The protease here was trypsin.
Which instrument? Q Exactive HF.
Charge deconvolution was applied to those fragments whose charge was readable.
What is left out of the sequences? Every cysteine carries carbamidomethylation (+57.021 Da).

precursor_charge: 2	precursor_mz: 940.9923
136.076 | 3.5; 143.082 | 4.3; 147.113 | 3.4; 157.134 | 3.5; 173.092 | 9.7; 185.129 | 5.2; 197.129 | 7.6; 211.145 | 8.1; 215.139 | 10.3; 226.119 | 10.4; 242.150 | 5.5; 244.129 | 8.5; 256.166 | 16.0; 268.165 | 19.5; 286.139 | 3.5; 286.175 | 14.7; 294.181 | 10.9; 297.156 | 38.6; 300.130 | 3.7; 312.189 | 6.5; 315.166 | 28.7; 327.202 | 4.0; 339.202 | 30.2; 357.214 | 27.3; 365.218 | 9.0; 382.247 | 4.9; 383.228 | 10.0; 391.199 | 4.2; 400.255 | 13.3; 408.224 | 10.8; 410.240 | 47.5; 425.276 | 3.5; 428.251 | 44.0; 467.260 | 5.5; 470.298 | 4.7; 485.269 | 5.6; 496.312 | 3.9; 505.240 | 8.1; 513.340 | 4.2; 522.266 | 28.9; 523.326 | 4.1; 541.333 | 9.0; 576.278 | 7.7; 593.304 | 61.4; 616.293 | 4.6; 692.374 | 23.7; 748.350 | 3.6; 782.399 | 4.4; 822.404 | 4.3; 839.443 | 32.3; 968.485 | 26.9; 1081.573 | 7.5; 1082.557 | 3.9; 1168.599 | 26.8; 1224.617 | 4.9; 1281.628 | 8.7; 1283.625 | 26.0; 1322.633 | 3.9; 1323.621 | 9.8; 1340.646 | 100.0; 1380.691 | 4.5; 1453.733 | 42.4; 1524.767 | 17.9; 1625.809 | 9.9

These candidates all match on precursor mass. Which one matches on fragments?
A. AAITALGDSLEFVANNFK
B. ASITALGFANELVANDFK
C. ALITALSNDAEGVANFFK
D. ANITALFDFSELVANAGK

Answer: A
Ion types: b and y; matched: 20 for A, 2 for B, 4 for C and 1 for D.

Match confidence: near certain
Ions assigned: 147.113 (y1+) | 294.181 (y2+) | 408.224 (y3+) | 522.266 (y4+) | 593.304 (y5+) | 692.374 (y6+) | 839.443 (y7+) | 968.485 (y8+) | 1081.573 (y9+) | 1168.599 (y10+) | 1283.625 (y11+) | 1340.646 (y12+) | 1453.733 (y13+) | 1524.767 (y14+) | 1625.809 (y15+) | 143.082 (b2+) | 256.166 (b3+) | 357.214 (b4+) | 428.251 (b5+) | 541.333 (b6+) | 391.199 (y3-NH3+) | 505.240 (y4-NH3+) | 576.278 (y5-NH3+) | 1322.633 (y12-H2O+) | 1323.621 (y12-NH3+) | 339.202 (b4-H2O+) | 410.240 (b5-H2O+) | 523.326 (b6-H2O+) | 782.399 (b9-H2O+) | 400.255 (a5+) | 513.340 (a6+) | 157.134 (internal-AI-CO) | 173.092 (internal-TA) | 185.129 (internal-AI) | 197.129 (internal-IT-H2O) | 215.139 (internal-IT) | 242.150 (internal-ALG) | 268.165 (internal-AIT-H2O) | 286.139 (internal-LGD) | 286.175 (internal-AIT) | 300.130 (internal-ANN)